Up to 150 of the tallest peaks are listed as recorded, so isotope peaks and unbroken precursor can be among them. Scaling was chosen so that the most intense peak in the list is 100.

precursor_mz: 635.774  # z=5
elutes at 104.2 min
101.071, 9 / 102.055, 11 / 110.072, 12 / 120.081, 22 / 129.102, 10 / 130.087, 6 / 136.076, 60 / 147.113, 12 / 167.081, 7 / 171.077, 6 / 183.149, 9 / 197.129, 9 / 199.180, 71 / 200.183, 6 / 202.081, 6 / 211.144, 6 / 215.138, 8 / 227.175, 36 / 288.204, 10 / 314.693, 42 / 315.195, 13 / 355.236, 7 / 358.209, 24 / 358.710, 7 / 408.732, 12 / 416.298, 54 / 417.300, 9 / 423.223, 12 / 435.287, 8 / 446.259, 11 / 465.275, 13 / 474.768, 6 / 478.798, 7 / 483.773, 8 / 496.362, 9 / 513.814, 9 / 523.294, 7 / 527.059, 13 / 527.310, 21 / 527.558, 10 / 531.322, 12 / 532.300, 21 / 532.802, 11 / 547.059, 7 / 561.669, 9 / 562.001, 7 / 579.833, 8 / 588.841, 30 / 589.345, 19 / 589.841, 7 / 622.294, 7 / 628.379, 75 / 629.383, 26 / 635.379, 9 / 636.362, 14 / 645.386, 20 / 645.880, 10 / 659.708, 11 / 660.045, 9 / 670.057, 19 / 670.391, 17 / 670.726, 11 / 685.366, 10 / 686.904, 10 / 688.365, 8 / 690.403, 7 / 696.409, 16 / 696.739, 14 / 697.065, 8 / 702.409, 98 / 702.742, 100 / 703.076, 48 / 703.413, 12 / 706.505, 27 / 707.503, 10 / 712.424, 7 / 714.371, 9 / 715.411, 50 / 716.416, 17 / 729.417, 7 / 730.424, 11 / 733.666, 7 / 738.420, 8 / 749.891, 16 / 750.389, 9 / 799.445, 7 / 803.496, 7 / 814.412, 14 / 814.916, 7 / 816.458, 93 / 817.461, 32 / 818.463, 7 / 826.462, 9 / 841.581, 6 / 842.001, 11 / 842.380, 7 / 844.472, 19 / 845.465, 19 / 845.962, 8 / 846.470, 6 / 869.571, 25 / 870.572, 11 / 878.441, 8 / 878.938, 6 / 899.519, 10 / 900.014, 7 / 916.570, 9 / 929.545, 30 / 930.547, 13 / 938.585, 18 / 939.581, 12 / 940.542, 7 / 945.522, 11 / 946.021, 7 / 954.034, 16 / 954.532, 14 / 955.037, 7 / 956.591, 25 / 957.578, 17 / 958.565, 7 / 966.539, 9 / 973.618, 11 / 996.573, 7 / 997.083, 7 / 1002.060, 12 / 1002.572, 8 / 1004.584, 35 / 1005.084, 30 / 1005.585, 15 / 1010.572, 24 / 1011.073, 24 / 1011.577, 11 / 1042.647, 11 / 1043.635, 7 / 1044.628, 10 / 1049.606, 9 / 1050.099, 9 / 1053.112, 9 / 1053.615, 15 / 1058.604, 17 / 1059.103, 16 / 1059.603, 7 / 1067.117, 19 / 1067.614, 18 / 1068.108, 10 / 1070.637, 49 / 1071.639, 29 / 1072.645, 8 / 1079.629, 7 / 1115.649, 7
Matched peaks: y1-H2O at 129.102, y1-NH3 at 130.087, Imm-Y at 136.076, y1 at 147.113, int. PL-CO at 183.149, int. TI-H2O at 197.129, a2 at 199.180, a2 isotope at 200.183, int. SN at 202.081, int. PL at 211.144, int. TI at 215.138, b2 at 227.175, b5-H2O^2+ at 288.204, y5^2+ at 314.693, y5^2+ isotope at 315.195, y6^2+ at 358.209, y6^2+ isotope at 358.710, y7^2+ at 408.732, y3 at 416.298, y3 isotope at 417.300, int. PPLN(+0.98) at 423.223, b7^2+ at 435.287, y8^2+ at 465.275, b8^2+ at 478.798, b4 at 496.362, b9-NH3^2+ at 527.310, y4 at 531.322, y16^3+ at 561.669, y16^3+ isotope at 562.001, y5 at 628.379, y5 isotope at 629.383, y19^3+ at 670.057, y19^3+ isotope at 670.391, y19^3+ 2nd isotope at 670.726, y20^3+ at 702.409, y20^3+ isotope at 702.742, y20^3+ 2nd isotope at 703.076, y20^3+ 3rd isotope at 703.413, y6 at 715.411, y6 isotope at 716.416, b13-NH3^2+ at 738.420, y7 at 816.458, y7 isotope at 817.461, y7 2nd isotope at 818.463, y16^2+ at 842.001, y17^2+ at 899.519, y17^2+ isotope at 900.014, y8 at 929.545, y8 isotope at 930.547, b8-H2O at 938.585, b8-H2O isotope at 939.581, b8 at 956.591, y19^2+ at 1004.584, y19^2+ isotope at 1005.084, y19^2+ 2nd isotope at 1005.585, a9 at 1042.647, y20^2+ at 1053.112, b9-NH3 at 1053.615, b20-NH3^2+ at 1058.604, b20-NH3^2+ isotope at 1059.103, b20-NH3^2+ 2nd isotope at 1059.603, b20^2+ at 1067.117, b20^2+ isotope at 1067.614, b20^2+ 2nd isotope at 1068.108, b9 at 1070.637, b9 isotope at 1071.639, b9 2nd isotope at 1072.645
Peptide call: ILIRPLYSNPPLN(+0.98)GARIAATILTSPDLRK
Est. probability: 95%
Chemical formula: C144H244N40O40
Calculated mass: 3173.8289 Da
Source protein: Aspartate aminotransferase, mitochondrial (Got2, P05202)
Position in protein: 310-338
Organism: Mus musculus
Neutral mass: 3173.834 Da
Stretches of unproven order: I3-R4, P5-Y7, P11-L12, G14-T20, L27-R28

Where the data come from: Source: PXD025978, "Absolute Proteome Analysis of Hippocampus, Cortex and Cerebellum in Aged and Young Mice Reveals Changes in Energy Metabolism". The sample was taken from Mus musculus. Sample conditions: strain: C57BL/10J; extract: SDS lysate, MED FASP LysC and trypsin digest. Proteins were proteolysed with trypsin. Instrument: Q Exactive HF, HCD.